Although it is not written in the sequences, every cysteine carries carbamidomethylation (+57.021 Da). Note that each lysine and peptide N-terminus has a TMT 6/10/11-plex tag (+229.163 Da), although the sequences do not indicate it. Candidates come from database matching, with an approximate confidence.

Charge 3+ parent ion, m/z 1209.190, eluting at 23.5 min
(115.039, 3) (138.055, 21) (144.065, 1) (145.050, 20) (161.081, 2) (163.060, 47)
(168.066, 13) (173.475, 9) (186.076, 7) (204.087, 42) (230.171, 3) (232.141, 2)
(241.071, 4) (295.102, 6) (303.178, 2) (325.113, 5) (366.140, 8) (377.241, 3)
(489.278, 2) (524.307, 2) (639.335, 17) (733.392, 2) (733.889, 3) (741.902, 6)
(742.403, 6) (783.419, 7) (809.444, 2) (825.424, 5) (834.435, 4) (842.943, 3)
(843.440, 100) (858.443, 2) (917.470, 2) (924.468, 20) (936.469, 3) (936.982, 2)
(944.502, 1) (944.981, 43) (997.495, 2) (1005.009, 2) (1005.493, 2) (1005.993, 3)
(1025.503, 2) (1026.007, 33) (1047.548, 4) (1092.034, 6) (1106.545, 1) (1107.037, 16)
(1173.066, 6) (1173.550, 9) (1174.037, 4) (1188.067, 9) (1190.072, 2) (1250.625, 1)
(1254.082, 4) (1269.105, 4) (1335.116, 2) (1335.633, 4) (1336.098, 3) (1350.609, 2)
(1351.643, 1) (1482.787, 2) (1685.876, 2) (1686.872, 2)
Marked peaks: 843.440 Y1++; 944.981 Y2++; 204.087 ox HexNAc; 1026.007 Y3++; 138.055 ox HexNAc fragment; 639.335 b3+; 1107.037 Y4++; 168.066 ox HexNAc-2H2O; 1188.067 Y5++; 366.140 ox HexHexNAc; 186.076 ox HexNAc-H2O; 742.403 Y0++ isotope; 741.902 Y0++; 377.241 b1+; 230.171 whole tag; 1686.872 Y1+ isotope; 489.278 y5+; 303.178 y3+; 1685.876 Y1+; 524.307 b2+; 1482.787 Y0+; 232.141 y2+; 809.444 b5+; 144.065 ox HexNAc fragment; 1106.545 y11+
First choice: FFDGLNASVAGR with an N-glycan of about 2142 Da, composition not settled, taking the precursor as the M+1 isotope peak
Match confidence: 0.90
Observed mass: 3624.548 Da

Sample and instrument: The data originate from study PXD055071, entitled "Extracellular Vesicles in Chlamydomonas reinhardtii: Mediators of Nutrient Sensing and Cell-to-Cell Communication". The material is from Chlamydomonas reinhardtii. Proteolysis: trypsin. Instrument: Orbitrap Fusion; fragmentation: HCD.